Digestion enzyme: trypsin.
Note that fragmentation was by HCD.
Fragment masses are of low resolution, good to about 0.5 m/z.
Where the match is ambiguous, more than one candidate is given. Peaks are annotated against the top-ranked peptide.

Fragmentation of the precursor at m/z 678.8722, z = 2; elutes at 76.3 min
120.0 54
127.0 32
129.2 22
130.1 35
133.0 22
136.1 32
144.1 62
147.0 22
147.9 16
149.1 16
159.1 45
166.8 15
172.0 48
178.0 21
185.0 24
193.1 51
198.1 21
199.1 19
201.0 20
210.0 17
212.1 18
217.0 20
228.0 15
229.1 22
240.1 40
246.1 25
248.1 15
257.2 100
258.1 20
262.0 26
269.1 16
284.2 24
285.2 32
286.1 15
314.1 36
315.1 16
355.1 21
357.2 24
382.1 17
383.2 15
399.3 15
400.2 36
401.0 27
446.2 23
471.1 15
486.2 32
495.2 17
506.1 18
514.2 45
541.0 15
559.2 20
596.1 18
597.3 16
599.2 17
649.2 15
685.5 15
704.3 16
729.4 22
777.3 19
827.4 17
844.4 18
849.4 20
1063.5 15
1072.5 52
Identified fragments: 144.1: a1; 147.0: y1; 172.0: b1; 228.0: y2-H2O; 229.1: y2-NH3; 246.1: y2; 257.2: a2; 285.2: b2; 382.1: b3-H2O; 400.2: b3; 446.2: y4; 495.2: b4-H2O; 559.2: y5; 729.4: y7; 827.4: y8-NH3; 844.4: y8; 1072.5: y10
Proposed sequence: (cam)-NLDLDGIIAEVK 85%
Mass error: +0.1 ppm | Bonds covered: 9 of 11 | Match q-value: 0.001